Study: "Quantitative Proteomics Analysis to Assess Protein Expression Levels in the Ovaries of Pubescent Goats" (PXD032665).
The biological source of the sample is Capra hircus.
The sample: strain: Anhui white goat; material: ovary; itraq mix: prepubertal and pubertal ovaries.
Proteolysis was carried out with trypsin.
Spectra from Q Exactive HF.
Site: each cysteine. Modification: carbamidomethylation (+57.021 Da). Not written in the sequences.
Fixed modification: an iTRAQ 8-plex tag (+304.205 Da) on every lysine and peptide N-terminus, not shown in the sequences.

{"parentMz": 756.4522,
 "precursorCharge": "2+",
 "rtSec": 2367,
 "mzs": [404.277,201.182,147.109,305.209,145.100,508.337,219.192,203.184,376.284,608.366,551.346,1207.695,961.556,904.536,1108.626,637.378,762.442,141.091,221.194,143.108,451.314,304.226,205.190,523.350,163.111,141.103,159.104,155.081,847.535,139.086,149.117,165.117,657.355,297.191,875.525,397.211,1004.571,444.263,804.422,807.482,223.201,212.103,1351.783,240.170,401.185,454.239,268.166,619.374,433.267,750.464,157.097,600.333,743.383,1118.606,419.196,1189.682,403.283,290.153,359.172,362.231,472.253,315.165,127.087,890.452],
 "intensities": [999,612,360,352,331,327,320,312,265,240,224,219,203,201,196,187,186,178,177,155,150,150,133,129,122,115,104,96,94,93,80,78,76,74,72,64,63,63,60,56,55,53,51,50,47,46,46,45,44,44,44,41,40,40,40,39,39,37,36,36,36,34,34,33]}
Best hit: VFGPGIEGK, probability 0.99
Chemical formula: C56[13C]14H114N16[15N]2O18; Theoretical neutral mass: 1510.8969 Da; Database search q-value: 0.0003; Neutral mass: 1510.890 Da; Residues whose order the peaks leave open: none
Fragment ions: 127.087 (int GP-CO) | 155.081 (int GP) | 212.103 (int GPG) | 268.166 (int PGI) | 305.209 (cleaved tag) | 359.172 (int FGPG) | 376.284 (a1) | 404.277 (b1) | 444.263 (y6-NH3²⁺) | 451.314 (y1) | 508.337 (y2) | 523.350 (a2) | 551.346 (b2) | 608.366 (b3) | 619.374 (y3-H2O) | 637.378 (y3) | 750.464 (y4) | 762.442 (b5) | 807.482 (y5) | 875.525 (b6) | 904.536 (y6) | 961.556 (y7) | 1004.571 (b7) | 1108.626 (y8)